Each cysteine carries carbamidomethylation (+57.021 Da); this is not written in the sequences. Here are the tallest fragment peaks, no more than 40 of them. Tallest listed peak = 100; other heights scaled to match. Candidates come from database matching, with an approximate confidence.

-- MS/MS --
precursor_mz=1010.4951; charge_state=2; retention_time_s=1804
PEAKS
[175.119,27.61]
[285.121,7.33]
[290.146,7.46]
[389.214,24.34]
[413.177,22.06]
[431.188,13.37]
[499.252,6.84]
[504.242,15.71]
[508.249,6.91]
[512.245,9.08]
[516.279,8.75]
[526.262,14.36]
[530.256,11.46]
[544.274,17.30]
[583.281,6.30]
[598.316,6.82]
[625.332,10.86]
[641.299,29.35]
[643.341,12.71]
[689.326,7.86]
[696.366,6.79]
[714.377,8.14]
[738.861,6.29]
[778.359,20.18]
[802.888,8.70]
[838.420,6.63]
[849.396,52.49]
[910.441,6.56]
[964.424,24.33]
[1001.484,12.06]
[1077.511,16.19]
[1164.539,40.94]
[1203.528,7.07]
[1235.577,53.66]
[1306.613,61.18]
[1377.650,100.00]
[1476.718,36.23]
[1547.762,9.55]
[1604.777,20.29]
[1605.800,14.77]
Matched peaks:
ion	m/z
y1 +R	175.12
y2 +D	290.15
y3 +V	389.21
y4 +D	504.24
y5 +H	641.30
y6 +H	778.36
y7 +A	849.40
y8 +D	964.42
y9 +L	1077.51
y10 +S	1164.54
y11 +A	1235.58
y12 +A	1306.61
y13 +A	1377.65
y13++	689.33
y14 +V	1476.72
y14++	738.86
y15 +A	1547.76
y16 +G	1604.78
y16++	802.89
y19++ +GSA	910.44
b7	544.27
b8 +V	643.34
b9 +A	714.38
b7-H2O	526.26
b8-H2O	625.33
b9-H2O	696.37
a7	516.28
parent-H2O++	1001.48
Likeliest peptide: LSGSAGAVAAASLDAHHDVDR (0.99)
PTMs: none
Theoretical neutral mass: 2018.9770 Da
Bond coverage: 17 of 20
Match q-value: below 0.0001
Source protein: Ribosome hibernation promoting factor (hpf, Q0RR58)
Location: 233-253
Residues the ladder does not order: L1-S2, G3-A5

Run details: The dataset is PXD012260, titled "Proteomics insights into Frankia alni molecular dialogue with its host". organism=Frankia alni ACN14a. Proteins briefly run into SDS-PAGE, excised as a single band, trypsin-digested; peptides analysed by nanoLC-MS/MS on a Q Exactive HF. Experimental condition: strain: ACN14a. Digestion: trypsin.